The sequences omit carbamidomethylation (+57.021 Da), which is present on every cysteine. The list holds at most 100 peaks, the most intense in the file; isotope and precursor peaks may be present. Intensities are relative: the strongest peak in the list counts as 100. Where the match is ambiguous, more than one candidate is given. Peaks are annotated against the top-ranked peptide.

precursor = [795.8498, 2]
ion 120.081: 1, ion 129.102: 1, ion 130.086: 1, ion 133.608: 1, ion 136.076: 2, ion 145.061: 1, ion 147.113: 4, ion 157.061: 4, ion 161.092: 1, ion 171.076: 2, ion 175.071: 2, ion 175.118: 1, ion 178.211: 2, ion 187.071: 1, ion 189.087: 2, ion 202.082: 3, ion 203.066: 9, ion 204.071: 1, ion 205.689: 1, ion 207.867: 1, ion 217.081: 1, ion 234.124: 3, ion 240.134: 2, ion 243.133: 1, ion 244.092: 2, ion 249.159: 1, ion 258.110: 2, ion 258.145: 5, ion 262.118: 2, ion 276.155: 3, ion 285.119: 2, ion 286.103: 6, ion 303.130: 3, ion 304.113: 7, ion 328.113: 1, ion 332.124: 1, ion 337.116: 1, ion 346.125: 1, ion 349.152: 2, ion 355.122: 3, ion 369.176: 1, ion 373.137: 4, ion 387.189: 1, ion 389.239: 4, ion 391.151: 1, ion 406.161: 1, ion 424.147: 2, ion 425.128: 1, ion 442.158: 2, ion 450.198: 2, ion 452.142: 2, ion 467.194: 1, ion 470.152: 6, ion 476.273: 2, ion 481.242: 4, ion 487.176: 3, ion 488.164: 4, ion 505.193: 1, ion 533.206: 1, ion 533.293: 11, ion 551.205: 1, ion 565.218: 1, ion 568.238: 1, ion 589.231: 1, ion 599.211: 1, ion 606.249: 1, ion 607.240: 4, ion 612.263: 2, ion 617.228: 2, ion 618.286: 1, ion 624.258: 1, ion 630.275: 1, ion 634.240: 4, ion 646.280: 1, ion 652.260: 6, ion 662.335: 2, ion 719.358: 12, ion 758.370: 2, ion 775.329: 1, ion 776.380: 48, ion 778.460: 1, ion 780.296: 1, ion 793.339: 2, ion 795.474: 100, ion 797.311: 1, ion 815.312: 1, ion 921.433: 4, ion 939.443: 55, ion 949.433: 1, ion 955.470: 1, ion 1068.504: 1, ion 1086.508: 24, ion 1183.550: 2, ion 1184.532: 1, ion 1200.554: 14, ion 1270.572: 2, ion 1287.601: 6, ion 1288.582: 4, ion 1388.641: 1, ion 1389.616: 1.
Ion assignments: 120.081 = imm. F; 129.102 = y1-H2O; 130.086 = y1-NH3; 136.076 = imm. Y; 145.061 = internal GS; 147.113 = y1; 161.092 = internal TS-CO; 171.076 = internal TS-H2O; 175.071 = a2; 187.071 = internal GE; 189.087 = internal TS; 202.082 = internal SN; 203.066 = b2; 204.071 = b2 13C; 217.081 = internal DT; 234.124 = internal NF-CO; 243.133 = internal LE; 244.092 = internal GGE; 258.145 = y2-H2O; 262.118 = internal NF; 276.155 = y2; 285.119 = internal TSN-H2O; 286.103 = b3-H2O; 303.130 = internal TSN; 304.113 = b3; 349.152 = internal SNF; 373.137 = b4-H2O; 387.189 = internal EGSL; 389.239 = y3; 391.151 = b4; 450.198 = internal TSNF; 476.273 = y4; 487.176 = b5-H2O; 488.164 = b5-NH3; 505.193 = b5; 533.293 = y5; 634.240 = b6-H2O; 652.260 = b6; 662.335 = y6; 719.358 = y7; 758.370 = y8-H2O; 776.380 = y8; 815.312 = b7; 921.433 = y9-H2O; 939.443 = y9; 1068.504 = y10-H2O; 1086.508 = y10; 1200.554 = y11; 1270.572 = y12-NH3; 1287.601 = y12; 1388.641 = y13
What it could be:
* SDTSNFYGGEGSLEK: confident, 99%
Formula: C67H99N17O28; Mass error: +0.3 ppm; Explained intensity: 62%; Cleavages seen: 13 of 14; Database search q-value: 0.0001; Protein: Titin isoform X1 (LOC113495447, A0A7E5VNR1); Measured neutral mass: 1589.685 Da

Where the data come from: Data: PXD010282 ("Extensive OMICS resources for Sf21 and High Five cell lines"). The study covers Spodoptera frugiperda and Trichoplusia ni. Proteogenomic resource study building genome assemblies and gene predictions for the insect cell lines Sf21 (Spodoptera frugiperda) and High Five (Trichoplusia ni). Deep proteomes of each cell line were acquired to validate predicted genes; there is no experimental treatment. Sample conditions: strain: High Five; material: cells; extract: tryptic peptides, high pH reversed-phase prefractionated; method: MaxQuant Andromeda peak list, HCD FTMS. Enzyme used for proteolysis: trypsin. Note that fragments of known charge are reported as if singly charged.